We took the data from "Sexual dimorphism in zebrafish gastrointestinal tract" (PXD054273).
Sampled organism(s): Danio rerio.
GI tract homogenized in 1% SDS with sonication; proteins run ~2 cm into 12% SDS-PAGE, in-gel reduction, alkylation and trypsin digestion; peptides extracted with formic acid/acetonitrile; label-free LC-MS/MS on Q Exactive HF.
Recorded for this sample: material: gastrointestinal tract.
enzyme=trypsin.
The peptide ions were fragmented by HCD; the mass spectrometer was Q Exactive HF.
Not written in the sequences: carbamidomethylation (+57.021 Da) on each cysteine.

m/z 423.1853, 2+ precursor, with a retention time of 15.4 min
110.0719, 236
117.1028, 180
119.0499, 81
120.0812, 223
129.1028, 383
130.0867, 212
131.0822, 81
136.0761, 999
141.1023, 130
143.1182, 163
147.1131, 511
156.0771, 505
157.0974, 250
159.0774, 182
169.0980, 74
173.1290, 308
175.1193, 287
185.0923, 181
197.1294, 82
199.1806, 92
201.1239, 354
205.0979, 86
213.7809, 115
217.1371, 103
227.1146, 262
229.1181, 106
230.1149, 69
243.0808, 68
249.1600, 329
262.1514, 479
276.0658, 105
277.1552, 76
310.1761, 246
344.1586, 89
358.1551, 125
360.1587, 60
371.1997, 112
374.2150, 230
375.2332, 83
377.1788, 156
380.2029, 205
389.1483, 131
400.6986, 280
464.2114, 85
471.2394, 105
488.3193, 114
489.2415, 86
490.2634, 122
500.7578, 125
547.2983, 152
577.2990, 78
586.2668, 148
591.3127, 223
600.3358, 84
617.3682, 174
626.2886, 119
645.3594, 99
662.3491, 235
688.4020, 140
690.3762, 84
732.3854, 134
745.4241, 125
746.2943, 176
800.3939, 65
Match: VCDLMAH - high, 90%
Mods: only the fixed ones; Theoretical neutral mass: 844.3571 Da; Precursor error: -1.3 ppm; Matched intensity: 13%; Cleavages seen: 6 of 6; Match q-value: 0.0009; Source protein: Glyceraldehyde-3-phosphate dehydrogenase (gapdh, Q5XJ10); Location: 322-328; Species: Danio rerio; Specificity: one end was not made by the enzyme; Order not fixed by the main ion series: none
Identified fragments:
ion	m/z
Imm-H	110.07
y1	156.08
y2	227.11
y3	358.16
y4	471.24
y5	586.27
y6	746.29